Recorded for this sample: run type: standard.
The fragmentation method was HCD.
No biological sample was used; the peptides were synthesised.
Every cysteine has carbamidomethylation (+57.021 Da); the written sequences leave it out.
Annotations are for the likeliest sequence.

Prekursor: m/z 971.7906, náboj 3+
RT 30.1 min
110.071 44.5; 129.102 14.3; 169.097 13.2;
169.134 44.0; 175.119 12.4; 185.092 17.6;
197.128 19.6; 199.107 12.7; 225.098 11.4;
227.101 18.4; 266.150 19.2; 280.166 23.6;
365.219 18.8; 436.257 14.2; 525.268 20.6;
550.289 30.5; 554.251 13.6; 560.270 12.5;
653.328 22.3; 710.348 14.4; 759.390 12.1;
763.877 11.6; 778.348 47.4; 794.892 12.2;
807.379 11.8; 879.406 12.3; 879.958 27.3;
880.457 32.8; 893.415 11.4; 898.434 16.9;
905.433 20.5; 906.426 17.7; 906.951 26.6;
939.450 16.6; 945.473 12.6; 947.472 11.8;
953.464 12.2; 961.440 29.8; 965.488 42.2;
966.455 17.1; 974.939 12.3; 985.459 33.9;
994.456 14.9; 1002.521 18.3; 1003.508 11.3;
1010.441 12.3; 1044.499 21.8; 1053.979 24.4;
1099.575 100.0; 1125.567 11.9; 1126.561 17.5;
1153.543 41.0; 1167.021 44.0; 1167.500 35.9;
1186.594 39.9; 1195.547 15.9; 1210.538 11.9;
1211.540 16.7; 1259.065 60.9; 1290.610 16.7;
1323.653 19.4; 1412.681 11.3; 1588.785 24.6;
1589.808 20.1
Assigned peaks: H immonium at 110.071, y1-H2O at 129.102, b3-H2O at 280.166, y5 at 525.268, y15++ at 807.379, y17++ at 893.415, b10-H2O at 947.472, y9 at 961.440, b10 at 965.488, y18++ at 974.939, y19++ at 1010.441, y20++ at 1053.979, y22++ at 1167.021, y11 at 1195.547, y23++ at 1210.538, y24++ at 1259.065
Matches:
1) ISPVPSPESAYTAETTSPHPSHDGSSFK	90%
Modified residues: none; Formula: C127H189N33O46; Calculated monoisotopic mass: 2912.3464 Da; Precursor error: +1.2 ppm; Intensity explained: 27%; Precursor neutral mass: 2912.350 Da; Residues the ladder does not order: I1-V4, P7-E8, T12-A13, E14-S17, P18-H19, P20-D23, G24-K28